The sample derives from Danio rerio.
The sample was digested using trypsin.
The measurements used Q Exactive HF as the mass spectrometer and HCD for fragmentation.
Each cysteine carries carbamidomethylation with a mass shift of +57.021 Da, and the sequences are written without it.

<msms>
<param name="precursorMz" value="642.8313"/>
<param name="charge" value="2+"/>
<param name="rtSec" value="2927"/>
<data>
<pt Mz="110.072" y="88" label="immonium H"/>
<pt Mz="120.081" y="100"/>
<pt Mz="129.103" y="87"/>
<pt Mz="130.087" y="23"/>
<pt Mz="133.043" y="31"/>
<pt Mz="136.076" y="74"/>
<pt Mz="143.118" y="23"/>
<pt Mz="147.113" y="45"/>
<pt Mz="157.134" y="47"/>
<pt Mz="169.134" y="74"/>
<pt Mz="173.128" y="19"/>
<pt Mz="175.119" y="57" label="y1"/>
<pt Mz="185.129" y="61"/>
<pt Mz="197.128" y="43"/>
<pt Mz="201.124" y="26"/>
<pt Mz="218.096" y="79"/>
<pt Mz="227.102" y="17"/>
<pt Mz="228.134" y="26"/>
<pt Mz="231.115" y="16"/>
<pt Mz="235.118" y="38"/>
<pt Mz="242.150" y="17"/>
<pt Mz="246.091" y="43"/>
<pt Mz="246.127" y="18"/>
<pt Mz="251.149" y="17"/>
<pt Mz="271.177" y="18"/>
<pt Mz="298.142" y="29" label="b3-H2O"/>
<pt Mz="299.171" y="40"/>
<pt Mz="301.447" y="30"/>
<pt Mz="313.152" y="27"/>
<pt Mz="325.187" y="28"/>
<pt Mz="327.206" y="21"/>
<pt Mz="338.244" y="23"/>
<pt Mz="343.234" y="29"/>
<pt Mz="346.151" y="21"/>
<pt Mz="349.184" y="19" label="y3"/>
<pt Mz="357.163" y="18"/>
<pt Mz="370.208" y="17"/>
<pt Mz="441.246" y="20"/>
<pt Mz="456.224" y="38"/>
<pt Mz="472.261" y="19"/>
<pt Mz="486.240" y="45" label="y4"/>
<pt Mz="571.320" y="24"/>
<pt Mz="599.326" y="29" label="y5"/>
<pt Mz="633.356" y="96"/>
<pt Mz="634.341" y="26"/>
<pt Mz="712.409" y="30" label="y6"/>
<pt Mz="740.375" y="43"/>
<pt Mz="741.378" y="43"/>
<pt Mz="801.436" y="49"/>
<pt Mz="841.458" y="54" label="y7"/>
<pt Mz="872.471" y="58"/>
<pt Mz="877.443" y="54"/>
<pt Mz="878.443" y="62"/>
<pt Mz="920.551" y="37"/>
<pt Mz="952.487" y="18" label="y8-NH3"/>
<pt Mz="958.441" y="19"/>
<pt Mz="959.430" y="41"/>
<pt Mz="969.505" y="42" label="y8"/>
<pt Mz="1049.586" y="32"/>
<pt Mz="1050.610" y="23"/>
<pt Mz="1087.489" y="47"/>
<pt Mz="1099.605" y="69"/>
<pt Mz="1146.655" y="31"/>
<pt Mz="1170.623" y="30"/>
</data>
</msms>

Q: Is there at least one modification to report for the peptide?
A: No, nothing to report.

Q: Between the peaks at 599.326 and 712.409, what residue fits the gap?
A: The two peaks differ by 113.083; this matches leucine or isoleucine (L/I), residue mass 113.084.

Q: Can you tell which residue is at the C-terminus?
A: Arginine, written R.

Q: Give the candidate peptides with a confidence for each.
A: DSLQELLHSSR (very strong, 99%)

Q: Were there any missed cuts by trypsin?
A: Missed cleavages: none.